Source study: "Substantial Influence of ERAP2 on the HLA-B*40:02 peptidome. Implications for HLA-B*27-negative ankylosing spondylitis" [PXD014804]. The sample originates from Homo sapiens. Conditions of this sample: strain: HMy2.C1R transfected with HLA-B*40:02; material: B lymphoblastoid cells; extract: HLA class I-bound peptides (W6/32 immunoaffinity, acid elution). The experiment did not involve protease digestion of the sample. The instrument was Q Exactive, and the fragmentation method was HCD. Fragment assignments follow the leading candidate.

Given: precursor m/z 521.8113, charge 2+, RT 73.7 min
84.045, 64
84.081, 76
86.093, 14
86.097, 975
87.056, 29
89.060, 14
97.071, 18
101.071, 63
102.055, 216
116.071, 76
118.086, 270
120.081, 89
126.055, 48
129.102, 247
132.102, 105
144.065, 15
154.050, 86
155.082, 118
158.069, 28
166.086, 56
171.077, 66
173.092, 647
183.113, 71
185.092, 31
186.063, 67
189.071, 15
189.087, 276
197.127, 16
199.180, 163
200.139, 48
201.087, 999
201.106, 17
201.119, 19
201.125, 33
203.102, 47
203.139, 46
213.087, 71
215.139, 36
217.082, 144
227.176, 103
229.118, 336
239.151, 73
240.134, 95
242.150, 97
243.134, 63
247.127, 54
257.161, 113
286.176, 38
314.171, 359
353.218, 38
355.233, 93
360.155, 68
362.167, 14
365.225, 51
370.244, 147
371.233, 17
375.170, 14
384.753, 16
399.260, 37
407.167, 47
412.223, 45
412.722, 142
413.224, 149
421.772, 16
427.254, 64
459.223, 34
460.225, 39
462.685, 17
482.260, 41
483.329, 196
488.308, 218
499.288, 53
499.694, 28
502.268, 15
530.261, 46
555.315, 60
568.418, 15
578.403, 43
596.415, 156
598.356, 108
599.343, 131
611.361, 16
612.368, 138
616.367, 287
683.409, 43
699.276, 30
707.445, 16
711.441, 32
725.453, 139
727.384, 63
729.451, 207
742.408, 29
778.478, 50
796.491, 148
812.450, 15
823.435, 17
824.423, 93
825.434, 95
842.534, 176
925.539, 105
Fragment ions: y(1) +V at 118.086, y(2) +E at 247.127, y(4) +KI at 488.308, y(5) +Q at 616.367, y(6) +L at 729.451, y(6)++ at 365.225, y(7) +L at 842.534, y(7)++ at 421.772, b(2) +AE at 201.087, b(3) +L at 314.171, b(4) +L at 427.254, b(5) +Q at 555.315, b(6) +K at 683.409, b(7) +I at 796.491, b(8) +E at 925.539, y(2)-H2O at 229.118, y(5)-H2O at 598.356, y(5)-NH3 at 599.343, y(6)-H2O at 711.441, b(7)-H2O at 778.478, a(2) at 173.092, a(3) at 286.176, a(4) at 399.260, int. LL-CO at 199.180, int. EL-CO at 215.139, int. LL at 227.176, int. LQ at 242.150, int. EL at 243.134, int. QK at 257.161, int. LLQ at 355.233, int. LQK at 370.244, int. LLQK at 483.329, int. QKIE at 499.288, immonium E-H2O at 84.045, immonium K-NH3 at 84.081, immonium L/I at 86.097, immonium Q at 101.071, immonium E at 102.055
Top hit: AELLQKIEV (prob. 99%)
PTMs: none
Elemental formula: C47H83N11O15
Error: +1.0 ppm
Explained intensity: 65%
Bond coverage: 7 of 8
Protein match: Heat shock protein 105 kDa (HSPH1, Q92598)
Position in protein: 311-319
Order not fixed by the main ion series: A1-E2